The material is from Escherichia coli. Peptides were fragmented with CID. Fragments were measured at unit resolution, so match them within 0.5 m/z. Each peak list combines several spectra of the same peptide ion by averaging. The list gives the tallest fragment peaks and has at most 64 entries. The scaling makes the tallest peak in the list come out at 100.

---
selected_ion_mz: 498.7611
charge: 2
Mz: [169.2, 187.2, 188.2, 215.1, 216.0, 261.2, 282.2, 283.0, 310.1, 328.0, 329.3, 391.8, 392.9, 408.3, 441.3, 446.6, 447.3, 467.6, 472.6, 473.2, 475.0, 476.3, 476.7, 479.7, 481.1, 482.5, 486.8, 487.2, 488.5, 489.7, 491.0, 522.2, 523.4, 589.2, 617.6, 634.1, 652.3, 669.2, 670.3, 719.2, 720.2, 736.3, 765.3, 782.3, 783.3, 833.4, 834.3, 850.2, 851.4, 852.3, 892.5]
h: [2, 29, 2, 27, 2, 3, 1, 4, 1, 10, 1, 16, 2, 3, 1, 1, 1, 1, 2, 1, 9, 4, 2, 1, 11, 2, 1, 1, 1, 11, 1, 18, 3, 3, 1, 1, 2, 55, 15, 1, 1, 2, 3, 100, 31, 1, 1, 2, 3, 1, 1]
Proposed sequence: DVLFNFNK (0.99)
Monoisotopic mass: 995.5076 Da | Explained intensity: 84% | Taxon: Escherichia coli
Peaks accounted for:
mz,ion
782.3,y6
669.2,y5
783.3,y6 M+1
187.2,a2
215.1,b2
522.2,y4
391.8,y6^2
670.3,y5 M+1
489.7,precursor-H2O^2
328.0,b3
475.0,b4
589.2,b5
408.3,y3
765.3,y6-NH3
261.2,y2
850.2,b7
652.3,y5-NH3